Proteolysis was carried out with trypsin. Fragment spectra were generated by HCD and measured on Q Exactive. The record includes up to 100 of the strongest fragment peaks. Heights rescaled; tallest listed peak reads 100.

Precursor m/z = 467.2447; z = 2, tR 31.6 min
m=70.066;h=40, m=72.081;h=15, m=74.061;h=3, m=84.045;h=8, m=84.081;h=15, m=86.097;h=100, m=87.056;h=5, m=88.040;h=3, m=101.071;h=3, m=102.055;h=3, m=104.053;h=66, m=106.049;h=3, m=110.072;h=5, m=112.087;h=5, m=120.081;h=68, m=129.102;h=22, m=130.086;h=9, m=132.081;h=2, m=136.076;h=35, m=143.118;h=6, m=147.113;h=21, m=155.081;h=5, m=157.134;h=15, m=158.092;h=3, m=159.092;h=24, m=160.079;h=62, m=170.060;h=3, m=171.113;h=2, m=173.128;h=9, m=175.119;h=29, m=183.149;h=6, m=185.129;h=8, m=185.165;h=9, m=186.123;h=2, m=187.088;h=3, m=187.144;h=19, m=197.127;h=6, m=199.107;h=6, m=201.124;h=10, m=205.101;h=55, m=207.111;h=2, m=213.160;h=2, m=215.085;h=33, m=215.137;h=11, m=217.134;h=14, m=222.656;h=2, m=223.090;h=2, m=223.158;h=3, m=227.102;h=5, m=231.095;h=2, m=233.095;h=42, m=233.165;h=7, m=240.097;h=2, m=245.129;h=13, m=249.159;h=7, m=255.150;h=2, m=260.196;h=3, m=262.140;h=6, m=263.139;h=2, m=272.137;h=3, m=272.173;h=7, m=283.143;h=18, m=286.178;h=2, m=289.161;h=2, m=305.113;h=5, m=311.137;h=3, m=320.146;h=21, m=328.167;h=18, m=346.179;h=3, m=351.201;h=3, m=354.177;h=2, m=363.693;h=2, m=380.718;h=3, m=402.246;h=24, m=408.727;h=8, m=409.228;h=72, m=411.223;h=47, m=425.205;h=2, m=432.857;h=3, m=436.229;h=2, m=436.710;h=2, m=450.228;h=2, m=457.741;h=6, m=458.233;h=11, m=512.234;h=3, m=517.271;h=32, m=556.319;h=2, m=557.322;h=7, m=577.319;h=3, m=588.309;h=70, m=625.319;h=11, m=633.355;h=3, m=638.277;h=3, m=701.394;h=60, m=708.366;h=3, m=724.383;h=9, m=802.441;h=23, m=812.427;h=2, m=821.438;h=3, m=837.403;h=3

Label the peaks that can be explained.
74.061 -> immonium T | 86.097 -> immonium L/I | 87.056 -> immonium N | 88.040 -> immonium D | 104.053 -> immonium M | 112.087 -> immonium R-NH3 | 157.134 -> internal-LA-CO | 158.092 -> y1-NH3 | 175.119 -> y1 | 185.129 -> internal-LA | 187.144 -> internal-TL-CO | 197.127 -> internal-TL-H2O | 205.101 -> a2 | 215.085 -> b2-H2O | 215.137 -> internal-TL | 233.095 -> b2 | 272.137 -> y2-NH3 | 286.178 -> internal-TLA | 289.161 -> y2 | 328.167 -> b3-H2O | 346.179 -> b3 | 351.201 -> y6(2+) | 402.246 -> y3 | 517.271 -> y4 | 588.309 -> y5 | 701.394 -> y6 | 802.441 -> y7

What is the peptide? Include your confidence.
MTLADLNR
How sure: firm, 99%
Could also be: nothing close

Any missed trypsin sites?
No missed cleavages.

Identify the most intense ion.
It is immonium L/I at m/z 86.097: the immonium ion of leucine or isoleucine.

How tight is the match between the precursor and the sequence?
Error in ppm: -0.1 (calculated m/z 467.2448).